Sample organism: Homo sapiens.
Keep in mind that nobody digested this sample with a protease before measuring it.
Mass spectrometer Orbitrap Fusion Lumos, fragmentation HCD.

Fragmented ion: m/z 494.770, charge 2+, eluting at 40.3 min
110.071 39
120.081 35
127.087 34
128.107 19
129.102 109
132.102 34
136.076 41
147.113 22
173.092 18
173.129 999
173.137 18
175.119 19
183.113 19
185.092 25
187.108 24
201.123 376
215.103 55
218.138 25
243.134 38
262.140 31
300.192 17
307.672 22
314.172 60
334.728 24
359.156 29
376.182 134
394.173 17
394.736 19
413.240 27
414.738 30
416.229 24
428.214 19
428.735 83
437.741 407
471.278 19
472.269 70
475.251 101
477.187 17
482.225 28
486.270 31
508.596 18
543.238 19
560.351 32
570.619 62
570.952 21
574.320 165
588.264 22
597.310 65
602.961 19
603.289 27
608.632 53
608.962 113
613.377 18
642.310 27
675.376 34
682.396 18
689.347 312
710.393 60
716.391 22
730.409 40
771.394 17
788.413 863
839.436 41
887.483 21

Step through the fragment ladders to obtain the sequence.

The precursor ion at m/z 494.770 carries charge 2+, so its neutral mass is 987.525 Da.

In the y series, reading runs from the C-terminus and begins at water plus a proton (19.018):
y1 147.113: +128.095 = K
y2 262.140: +115.027 = D
y3 376.182: +114.042 = N
y4 475.251: +99.069 = V
y5 574.320: +99.069 = V
y6 689.347: +115.027 = D
y7 788.413: +99.066 = V
y8 887.483: +99.070 = V
Difference between MH+ and the last y ion: 101.05 = T

b ions read from the N-terminal end; the starting point is a proton (1.007):
b2 201.123: +200.116 = possibly L/I + S, or T + V (order not shown)
b3 300.192: +99.069 = V

The match is TVVDVVNDK (calculated mass 987.524 Da).

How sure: high, 99%
Assigned peaks: 129.102 y1-H2O; 147.113 y1; 173.129 a2; 183.113 b2-H2O; 187.108 internal VD-CO; 201.123 b2; 215.103 internal VD; 262.140 y2; 300.192 b3; 314.172 internal VVD; 359.156 y3-NH3; 376.182 y3; 413.240 internal VVDV; 428.214 internal DVVN; 475.251 y4; 574.320 y5; 689.347 y6; 771.394 y7-NH3; 788.413 y7; 887.483 y8